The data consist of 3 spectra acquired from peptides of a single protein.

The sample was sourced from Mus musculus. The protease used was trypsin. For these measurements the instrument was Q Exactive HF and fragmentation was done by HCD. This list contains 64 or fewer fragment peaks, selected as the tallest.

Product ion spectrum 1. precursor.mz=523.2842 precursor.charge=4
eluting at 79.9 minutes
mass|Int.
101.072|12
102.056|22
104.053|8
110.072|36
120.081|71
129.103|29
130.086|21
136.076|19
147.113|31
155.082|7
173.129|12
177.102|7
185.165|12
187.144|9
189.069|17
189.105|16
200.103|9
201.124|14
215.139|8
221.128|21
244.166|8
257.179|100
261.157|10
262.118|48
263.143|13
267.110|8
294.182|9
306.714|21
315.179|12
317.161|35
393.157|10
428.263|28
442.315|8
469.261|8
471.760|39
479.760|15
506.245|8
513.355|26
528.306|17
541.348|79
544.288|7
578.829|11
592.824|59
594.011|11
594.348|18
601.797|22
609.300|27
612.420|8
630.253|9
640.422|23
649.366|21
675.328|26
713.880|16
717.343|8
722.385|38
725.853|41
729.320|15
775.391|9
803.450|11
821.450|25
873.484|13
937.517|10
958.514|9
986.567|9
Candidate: ASRLIVTFDEHVISNNFK (0.99)
Ion assignments: Imm-E = 102.056; Imm-H = 110.072; Imm-F = 120.081; y1-H2O = 129.103; y1-NH3 = 130.086; y1 = 147.113; internal-VT-CO = 173.129; internal-VT = 201.124; internal-NF = 262.118; internal-EH = 267.110; y2 = 294.182; b3 = 315.179; b4 = 428.263; y8(2+) = 479.760; a5 = 513.355; b5 = 541.348; y10(2+) = 601.797; y5 = 609.300; a6 = 612.420; b6 = 640.422; y11(2+) = 675.328; y12-NH3(2+) = 717.343; y6 = 722.385; y12(2+) = 725.853; y13(2+) = 775.391; y7-H2O = 803.450; y7 = 821.450; y8 = 958.514

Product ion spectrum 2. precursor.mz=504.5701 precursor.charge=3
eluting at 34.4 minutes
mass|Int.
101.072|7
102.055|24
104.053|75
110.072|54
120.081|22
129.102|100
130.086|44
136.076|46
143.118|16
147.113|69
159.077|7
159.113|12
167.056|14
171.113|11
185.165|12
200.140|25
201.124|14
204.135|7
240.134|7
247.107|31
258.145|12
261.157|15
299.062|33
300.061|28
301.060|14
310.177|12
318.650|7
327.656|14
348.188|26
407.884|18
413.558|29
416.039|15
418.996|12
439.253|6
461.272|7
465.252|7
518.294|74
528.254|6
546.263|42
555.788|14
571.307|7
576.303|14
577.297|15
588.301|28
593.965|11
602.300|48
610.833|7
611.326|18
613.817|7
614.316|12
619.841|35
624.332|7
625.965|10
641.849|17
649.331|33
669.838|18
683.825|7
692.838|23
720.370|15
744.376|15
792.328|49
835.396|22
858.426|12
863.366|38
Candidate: SRSQSMDAMGLSNK (0.99)
Ion assignments: Imm-Q = 101.072; Imm-M = 104.053; y1-H2O = 129.102; y1-NH3 = 130.086; y1 = 147.113; internal-GLS-H2O = 240.134; internal-GLS = 258.145; y2 = 261.157; y3 = 348.188; y4 = 461.272; y5 = 518.294; b5-H2O = 528.254; b5 = 546.263; y6 = 649.331; y7 = 720.370; b7 = 792.328; y8 = 835.396; b8 = 863.366

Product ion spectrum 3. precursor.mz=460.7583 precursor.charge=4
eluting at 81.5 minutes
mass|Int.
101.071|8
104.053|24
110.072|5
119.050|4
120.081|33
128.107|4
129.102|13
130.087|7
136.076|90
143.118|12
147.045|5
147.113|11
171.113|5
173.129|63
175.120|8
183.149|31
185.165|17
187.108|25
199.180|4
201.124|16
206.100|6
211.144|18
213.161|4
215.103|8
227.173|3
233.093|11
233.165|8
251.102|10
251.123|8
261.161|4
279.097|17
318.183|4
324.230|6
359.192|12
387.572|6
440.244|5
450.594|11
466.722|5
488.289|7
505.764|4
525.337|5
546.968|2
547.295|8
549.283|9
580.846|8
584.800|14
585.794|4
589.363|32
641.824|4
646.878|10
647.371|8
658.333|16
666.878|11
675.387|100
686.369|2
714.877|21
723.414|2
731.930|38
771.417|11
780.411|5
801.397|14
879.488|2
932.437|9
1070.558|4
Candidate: YDVIGDQEHLRLLLR (0.98)
Ion assignments: Imm-Q = 101.071; Imm-H = 110.072; Imm-Y = 136.076; y1 = 175.120; a2 = 251.102; b2 = 279.097; y11(3+) = 450.594; y12(3+) = 488.289; y8(2+) = 525.337; y9-NH3(2+) = 580.846; y9(2+) = 589.363; y10(2+) = 646.878; y11-NH3(2+) = 666.878; y11(2+) = 675.387; y12-NH3(2+) = 723.414; y12(2+) = 731.930

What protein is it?
Rap1 GTPase-activating protein 1 (Rap1gap, A2ALS5).

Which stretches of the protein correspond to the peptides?
YDVIGDQEHLRLLLR (118-132), ASRLIVTFDEHVISNNFK (177-194), SRSQSMDAMGLSNK (437-450).

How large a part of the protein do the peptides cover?
Residues covered: 47; residues in the protein: 663; coverage: 7%.